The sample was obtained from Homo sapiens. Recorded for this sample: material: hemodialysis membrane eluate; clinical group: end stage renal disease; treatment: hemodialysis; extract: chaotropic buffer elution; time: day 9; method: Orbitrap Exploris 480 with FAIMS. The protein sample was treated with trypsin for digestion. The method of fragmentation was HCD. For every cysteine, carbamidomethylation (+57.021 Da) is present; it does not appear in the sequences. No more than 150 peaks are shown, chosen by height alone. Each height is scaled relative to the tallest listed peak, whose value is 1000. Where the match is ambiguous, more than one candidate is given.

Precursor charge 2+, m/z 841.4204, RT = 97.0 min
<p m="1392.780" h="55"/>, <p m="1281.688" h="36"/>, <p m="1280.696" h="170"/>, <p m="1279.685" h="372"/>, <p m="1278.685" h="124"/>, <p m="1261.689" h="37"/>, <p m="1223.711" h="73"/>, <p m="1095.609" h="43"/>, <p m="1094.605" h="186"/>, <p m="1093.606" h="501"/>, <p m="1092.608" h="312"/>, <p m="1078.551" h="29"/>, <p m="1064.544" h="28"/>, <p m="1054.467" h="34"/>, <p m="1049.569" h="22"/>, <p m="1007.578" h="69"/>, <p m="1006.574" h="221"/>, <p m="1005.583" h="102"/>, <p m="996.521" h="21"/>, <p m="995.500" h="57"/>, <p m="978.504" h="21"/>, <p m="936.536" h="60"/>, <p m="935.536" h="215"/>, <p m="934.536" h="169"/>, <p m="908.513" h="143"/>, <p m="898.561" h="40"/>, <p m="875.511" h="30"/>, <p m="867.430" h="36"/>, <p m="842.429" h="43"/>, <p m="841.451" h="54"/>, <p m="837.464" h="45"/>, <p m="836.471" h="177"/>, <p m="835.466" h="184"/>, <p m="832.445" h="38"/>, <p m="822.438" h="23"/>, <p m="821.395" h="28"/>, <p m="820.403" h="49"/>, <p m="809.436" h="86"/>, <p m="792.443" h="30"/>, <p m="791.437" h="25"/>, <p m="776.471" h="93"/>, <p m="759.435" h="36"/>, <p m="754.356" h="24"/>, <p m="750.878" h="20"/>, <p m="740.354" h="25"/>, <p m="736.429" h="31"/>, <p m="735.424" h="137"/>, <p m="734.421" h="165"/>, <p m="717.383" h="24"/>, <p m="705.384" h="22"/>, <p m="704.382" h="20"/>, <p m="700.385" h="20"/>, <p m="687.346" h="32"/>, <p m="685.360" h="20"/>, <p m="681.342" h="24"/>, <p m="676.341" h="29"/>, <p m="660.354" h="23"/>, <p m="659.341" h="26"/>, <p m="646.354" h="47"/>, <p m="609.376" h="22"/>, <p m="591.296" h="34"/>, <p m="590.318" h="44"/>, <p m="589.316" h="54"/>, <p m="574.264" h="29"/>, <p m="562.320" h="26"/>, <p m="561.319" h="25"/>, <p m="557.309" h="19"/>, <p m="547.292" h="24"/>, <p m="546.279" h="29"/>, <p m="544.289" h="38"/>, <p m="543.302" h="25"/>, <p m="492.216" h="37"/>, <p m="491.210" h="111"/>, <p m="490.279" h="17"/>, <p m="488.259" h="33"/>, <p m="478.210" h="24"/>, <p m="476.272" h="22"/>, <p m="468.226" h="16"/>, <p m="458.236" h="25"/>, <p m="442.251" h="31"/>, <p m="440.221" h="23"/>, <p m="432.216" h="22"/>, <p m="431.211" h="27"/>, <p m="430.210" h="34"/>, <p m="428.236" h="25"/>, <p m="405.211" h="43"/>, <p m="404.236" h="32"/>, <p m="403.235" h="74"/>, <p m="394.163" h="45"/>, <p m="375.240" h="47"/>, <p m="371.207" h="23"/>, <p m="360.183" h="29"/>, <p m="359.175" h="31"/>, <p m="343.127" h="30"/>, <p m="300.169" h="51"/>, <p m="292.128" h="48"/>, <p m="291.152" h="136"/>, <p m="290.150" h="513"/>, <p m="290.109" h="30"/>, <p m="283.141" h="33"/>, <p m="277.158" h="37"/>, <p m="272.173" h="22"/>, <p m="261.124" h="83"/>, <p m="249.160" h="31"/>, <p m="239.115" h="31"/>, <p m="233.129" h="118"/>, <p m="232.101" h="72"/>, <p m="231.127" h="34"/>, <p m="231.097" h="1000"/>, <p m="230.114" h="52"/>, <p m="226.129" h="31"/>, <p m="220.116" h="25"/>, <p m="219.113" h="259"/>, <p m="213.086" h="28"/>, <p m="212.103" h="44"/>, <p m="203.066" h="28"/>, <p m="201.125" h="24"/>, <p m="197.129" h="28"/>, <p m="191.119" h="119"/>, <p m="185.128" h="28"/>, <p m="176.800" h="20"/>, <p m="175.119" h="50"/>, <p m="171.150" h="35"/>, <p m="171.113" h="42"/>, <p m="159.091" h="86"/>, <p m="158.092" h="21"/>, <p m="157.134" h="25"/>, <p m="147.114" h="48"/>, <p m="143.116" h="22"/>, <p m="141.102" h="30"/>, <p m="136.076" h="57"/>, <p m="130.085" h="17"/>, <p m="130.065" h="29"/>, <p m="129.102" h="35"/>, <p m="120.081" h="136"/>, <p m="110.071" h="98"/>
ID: YLYQWLGAPVPYPD
Match probability: 0.99
PTMs: none; Elemental formula: C84H112N16O21; Calculated mass: 1680.8188 Da; Precursor mass error: +4.4 ppm; Bond coverage: 8 of 13; Residues whose order the peaks leave open: Y1-L2, Q4-W5, G7-A8, P9-V10, P13-D14
Peak annotations: Y immonium (136.08); W immonium (159.09); y2-H2O (213.09); y2 (231.10); y2+i (232.10); a2 (249.16); b2 (277.16); y3 (394.16); internal LYQ (405.21); b3 (440.22); internal YQW (478.21); y4 (491.21); y4+i (492.22); internal LYQW (591.30); y6 (687.35); y7-H2O (740.35); b5 (754.36); b6 (867.43); b8 (995.50)